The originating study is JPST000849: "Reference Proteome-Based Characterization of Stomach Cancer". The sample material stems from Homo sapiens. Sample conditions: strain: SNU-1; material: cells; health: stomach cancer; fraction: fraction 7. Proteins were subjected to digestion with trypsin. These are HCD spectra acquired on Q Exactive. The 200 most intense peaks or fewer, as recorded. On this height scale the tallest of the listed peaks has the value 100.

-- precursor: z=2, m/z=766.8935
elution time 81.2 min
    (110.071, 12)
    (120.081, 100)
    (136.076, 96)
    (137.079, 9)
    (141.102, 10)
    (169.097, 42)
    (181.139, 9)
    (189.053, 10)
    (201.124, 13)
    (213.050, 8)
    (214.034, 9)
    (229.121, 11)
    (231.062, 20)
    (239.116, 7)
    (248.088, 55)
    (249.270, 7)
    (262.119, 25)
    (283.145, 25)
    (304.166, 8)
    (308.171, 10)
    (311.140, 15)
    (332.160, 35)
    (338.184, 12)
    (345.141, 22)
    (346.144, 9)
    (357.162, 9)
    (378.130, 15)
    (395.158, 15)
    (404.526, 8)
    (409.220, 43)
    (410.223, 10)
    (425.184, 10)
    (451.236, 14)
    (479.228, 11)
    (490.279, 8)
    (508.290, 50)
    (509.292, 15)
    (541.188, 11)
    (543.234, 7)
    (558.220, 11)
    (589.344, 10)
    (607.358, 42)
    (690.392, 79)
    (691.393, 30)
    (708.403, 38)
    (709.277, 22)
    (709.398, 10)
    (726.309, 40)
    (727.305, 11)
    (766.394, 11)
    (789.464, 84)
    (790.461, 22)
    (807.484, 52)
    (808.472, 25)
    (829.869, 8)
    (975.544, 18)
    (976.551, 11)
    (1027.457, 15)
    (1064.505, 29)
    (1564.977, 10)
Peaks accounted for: 248.088 [y2 +ND], 395.158 [y3 +F], 558.220 [y4 +Y], 726.309 [y6 +PA], 201.124 [b2 +VT], 338.184 [b3 +H], 409.220 [b4 +A], 508.290 [b5 +V], 607.358 [b6 +V], 708.403 [b7 +T], 807.484 [b8 +V], 231.062 [y2-NH3], 378.130 [y3-NH3], 541.188 [y4-NH3], 709.277 [y6-NH3], 490.279 [b5-H2O], 589.344 [b6-H2O], 690.392 [b7-H2O], 789.464 [b8-H2O], 141.102 [internal PA-CO], 169.097 [internal PA], 239.116 [internal TH], 262.119 [internal FN], 283.145 [internal YF-CO], 308.171 [internal HAV], 311.140 [internal YF], 332.160 [internal PAY], 425.184 [internal YFN], 479.228 [internal PAYF], 110.071 [Imm-H], 120.081 [Imm-F], 136.076 [Imm-Y], 137.079 [Imm-Y M+1], 410.223 [b4 M+1], 509.292 [b5 M+1], 691.393 [b7-H2O M+1], 790.461 [b8-H2O M+1]
Best match: VTHAVVTVPAYFND
ID confidence: near certain
Theoretical neutral mass: 1531.7671 Da; Error: +3.5 ppm; Share of listed intensity explained: 80%; Bond coverage: 10 of 13; Source protein: Endoplasmic reticulum chaperone BiP (HSPA5, P11021); Position in protein: 165-178; Species: Homo sapiens; Precursor neutral mass: 1531.772 Da; Cleavage: one end was not made by the enzyme; Residues the ladder does not order: V1-T2, P9-A10, N13-D14